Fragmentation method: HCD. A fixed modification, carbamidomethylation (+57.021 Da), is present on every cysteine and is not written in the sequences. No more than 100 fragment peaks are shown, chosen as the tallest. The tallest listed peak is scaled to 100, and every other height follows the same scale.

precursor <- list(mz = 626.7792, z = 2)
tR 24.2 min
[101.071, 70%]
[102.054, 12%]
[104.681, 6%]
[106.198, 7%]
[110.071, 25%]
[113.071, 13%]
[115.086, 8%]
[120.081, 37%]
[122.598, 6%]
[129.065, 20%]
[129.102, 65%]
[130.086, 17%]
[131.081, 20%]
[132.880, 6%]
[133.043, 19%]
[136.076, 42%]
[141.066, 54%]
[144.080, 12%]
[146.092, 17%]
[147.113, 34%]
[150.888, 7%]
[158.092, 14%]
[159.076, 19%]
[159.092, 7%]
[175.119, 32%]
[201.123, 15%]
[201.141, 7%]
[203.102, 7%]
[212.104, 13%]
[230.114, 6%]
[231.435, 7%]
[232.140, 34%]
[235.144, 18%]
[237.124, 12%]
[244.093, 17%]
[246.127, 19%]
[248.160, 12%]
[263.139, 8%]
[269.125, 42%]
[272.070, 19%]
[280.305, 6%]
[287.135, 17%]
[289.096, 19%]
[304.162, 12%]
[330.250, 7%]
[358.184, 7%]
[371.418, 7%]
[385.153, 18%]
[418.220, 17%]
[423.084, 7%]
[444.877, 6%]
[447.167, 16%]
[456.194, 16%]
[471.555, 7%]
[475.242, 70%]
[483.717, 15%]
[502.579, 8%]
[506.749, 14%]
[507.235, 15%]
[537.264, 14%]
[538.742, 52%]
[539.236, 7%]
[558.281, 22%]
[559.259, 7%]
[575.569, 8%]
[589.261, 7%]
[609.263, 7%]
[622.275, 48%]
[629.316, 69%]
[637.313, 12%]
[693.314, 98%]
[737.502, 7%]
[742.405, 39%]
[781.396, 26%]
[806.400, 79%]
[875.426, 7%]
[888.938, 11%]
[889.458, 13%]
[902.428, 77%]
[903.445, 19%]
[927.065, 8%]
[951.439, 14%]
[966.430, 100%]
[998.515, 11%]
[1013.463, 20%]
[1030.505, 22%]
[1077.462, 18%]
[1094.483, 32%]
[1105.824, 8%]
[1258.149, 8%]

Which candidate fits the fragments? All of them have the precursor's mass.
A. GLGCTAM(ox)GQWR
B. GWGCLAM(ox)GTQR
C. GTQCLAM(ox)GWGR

Which one? C, GTQCLAM(ox)GWGR. Looking at matched b and y ions, we get 2 for A, 1 for B and 13 for C.

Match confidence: secure, 99%
Interpreted peaks: 175.12 (y1 +R), 232.14 (y2 +G), 418.22 (y3 +W), 475.24 (y4 +G), 622.28 (y5 +M(ox)), 693.31 (y6 +A), 806.40 (y7 +L), 966.43 (y8 +C), 483.72 (y8^2+), 1094.48 (y9 +Q), 159.08 (b2 +GT), 287.14 (b3 +Q), 447.17 (b4 +C), 158.09 (y1-NH3), 558.28 (y5-CH4SO), 629.32 (y6-CH4SO), 742.41 (y7-CH4SO), 902.43 (y8-CH4SO), 1077.46 (y9-NH3), 539.24 (y9-NH3^2+), 589.26 (y10-H2O^2+), 141.07 (b2-H2O), 269.13 (b3-H2O), 131.08 (a2), 101.07 (immonium Q), 133.04 (immonium C(cam)), 159.09 (immonium W)